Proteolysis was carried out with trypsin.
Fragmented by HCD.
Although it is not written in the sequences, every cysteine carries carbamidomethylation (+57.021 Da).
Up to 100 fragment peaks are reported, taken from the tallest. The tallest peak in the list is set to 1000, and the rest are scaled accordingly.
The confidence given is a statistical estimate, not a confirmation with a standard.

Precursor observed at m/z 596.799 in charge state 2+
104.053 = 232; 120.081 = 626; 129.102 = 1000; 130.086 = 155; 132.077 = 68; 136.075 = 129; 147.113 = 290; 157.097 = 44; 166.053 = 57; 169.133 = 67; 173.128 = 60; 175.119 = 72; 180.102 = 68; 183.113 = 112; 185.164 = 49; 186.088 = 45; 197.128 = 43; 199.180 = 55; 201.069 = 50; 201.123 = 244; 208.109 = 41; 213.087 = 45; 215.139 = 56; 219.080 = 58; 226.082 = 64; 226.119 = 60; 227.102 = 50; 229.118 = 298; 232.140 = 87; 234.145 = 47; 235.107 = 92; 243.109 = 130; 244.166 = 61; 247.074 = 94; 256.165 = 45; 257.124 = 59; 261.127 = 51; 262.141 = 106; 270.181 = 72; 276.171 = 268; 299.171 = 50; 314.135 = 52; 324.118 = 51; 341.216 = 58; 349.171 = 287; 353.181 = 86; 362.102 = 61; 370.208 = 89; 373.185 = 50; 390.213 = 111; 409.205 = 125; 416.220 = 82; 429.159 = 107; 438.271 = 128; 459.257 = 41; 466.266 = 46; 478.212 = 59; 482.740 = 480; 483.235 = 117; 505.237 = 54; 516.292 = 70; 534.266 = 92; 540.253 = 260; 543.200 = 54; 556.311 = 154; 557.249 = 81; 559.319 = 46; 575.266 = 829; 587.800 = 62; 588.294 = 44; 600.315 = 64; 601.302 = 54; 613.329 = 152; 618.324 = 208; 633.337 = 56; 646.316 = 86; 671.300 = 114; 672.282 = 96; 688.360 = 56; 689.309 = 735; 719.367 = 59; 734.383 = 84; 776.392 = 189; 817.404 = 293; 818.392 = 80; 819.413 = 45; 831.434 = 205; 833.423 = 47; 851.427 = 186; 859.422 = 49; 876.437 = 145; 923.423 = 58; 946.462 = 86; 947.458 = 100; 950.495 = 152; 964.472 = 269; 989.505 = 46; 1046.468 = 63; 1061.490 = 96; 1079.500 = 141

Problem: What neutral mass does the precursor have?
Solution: Computed: 1191.583 Da. Method: (m/z − 1.00728) × 2.

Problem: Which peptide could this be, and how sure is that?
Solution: LDFKNPESDK
Reliability: secure

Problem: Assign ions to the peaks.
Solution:
  120.08 immonium F
  129.10 y1-H2O
  130.09 y1-NH3
  147.11 y1
  201.12 a2
  227.10 int(PE)
  229.12 b2
  262.14 y2
  276.17 int(FK)
  314.14 int(PES)
  349.17 y3
  390.21 int(FKN)
  409.21 y7^2+
  429.16 int(PESD)
  478.21 y4
  482.74 y8^2+
  505.24 int(DFKN)
  540.25 y9^2+
  575.27 y5
  600.32 b5-H2O
  601.30 b5-NH3
  618.32 b5
  671.30 y6-H2O
  672.28 y6-NH3
  689.31 y6
  817.40 y7
  946.46 y8-H2O
  947.46 y8-H2O M+1
  964.47 y8
  1046.47 b9
  1061.49 y9-H2O
  1079.50 y9